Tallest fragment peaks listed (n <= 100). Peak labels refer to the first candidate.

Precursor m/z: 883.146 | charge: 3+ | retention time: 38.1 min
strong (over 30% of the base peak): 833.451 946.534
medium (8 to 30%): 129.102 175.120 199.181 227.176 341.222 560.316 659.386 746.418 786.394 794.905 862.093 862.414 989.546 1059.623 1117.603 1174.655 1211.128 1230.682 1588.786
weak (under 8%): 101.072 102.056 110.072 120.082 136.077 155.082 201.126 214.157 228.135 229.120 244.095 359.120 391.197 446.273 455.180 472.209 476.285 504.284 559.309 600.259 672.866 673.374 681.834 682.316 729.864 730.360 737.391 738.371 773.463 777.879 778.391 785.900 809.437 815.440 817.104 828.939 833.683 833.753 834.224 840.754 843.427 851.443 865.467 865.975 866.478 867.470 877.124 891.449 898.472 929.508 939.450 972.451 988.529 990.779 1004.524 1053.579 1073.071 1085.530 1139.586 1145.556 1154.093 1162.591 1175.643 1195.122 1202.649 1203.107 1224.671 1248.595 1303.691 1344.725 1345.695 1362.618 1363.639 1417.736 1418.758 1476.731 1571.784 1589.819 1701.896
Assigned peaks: 175.120 = y1 +R, 446.273 = y4 +TAV, 560.316 = y5 +N, 659.386 = y6 +V, 746.418 = y7 +S, 833.451 = y8 +S, 946.534 = y9 +I, 1059.623 = y10 +L, 1174.655 = y11 +D, 1303.691 = y12 +E, 1417.736 = y13 +N, 1211.128 = y21(2+), 227.176 = b2 +LL, 341.222 = b3 +N, 504.284 = b4 +Y, 773.463 = b6 +LR, 989.546 = b8 +SE, 1117.603 = b9 +Q, 559.309 = b9(2+), 1230.682 = b10 +L, 1344.725 = b11 +N, 672.866 = b11(2+), 737.391 = b12(2+) +E, 794.905 = b13(2+) +D, 1701.896 = b14 +L, 851.443 = b14(2+), 815.440 = y8-18, 929.508 = y9-17, 1571.784 = b13-17, 785.900 = b13-18(2+), 786.394 = b13-17(2+), 199.181 = a2, 476.285 = a4, 201.126 = int(IS), 228.135 = int(LN), 229.120 = int(DL), 244.095 = int(NE), 359.120 = int(NED), 391.197 = int(LNY), 472.209 = int(LNED), 101.072 = imm. Q, 102.056 = imm. E, 136.077 = imm. Y, 673.374 = b11(2+) iso1
Rank 1: LLNYLRSEQLNEDLISSVNTAVR
ID confidence: confident
Could also be: nothing close
Modifications: none; Monoisotopic mass: 2646.3977 Da; Matched intensity: 66%; Cleavages seen: 17 of 22; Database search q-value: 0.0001; Protein: DUF445 domain-containing protein (SAMN02745219_01393, A0A1M6F7N8)

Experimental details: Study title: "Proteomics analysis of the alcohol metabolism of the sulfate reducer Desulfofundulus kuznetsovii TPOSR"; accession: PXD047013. Sample from Desulfofundulus sp. TPOSR. Recorded for this sample: strain: TPOSR (DSM 110707); genome: GCF_011393055.1; material: cells; treatment: lactate (20 mM) as electron donor; time: mid-exponential phase. Proteolytic enzyme: trypsin. Instrument: Orbitrap Exploris 480 (fragmentation by HCD).